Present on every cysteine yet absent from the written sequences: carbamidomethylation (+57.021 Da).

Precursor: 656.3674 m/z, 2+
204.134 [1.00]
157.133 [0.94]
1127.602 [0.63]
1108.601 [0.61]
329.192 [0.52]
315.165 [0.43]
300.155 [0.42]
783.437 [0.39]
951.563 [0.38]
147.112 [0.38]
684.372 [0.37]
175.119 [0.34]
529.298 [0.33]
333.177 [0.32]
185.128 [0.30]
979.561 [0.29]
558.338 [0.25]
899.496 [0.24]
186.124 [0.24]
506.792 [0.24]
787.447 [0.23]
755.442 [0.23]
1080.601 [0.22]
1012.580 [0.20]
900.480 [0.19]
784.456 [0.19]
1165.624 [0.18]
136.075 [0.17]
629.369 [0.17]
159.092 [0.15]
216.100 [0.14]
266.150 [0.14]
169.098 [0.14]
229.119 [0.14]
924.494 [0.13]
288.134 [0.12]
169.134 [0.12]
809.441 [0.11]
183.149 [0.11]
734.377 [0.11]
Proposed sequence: ALDIDRVPVEGK - 99%
Elemental formula: C57H98N16O19
Precursor error: +0.6 ppm
Bonds covered: 8 of 11
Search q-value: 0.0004
Species: Cupriavidus metallidurans
Termini: one end was not made by the enzyme
Residues whose order the peaks leave open: A1-L2, D5-R6, P8-V9
Peak labels: 204.134 = y2; 157.133 = a2; 1127.602 = y10; 1108.601 = b10; 315.165 = y3-H2O; 300.155 = b3; 783.437 = b7; 951.563 = a9; 147.112 = y1; 684.372 = b6; 529.298 = y5; 333.177 = y3; 185.128 = b2; 979.561 = b9; 899.496 = y8; 186.124 = y2-H2O; 506.792 = y9²⁺; 755.442 = a7; 1080.601 = a10; 1012.580 = y9; 1165.624 = b11; 229.119 = int LD

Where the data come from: The biological source of the sample is Cupriavidus metallidurans CH34. Experimental condition: medium: Tris-buffered mineral salt medium with sodium gluconate. For digestion, trypsin was used. The measurements used Orbitrap Exploris 480 as the mass spectrometer and HCD for fragmentation.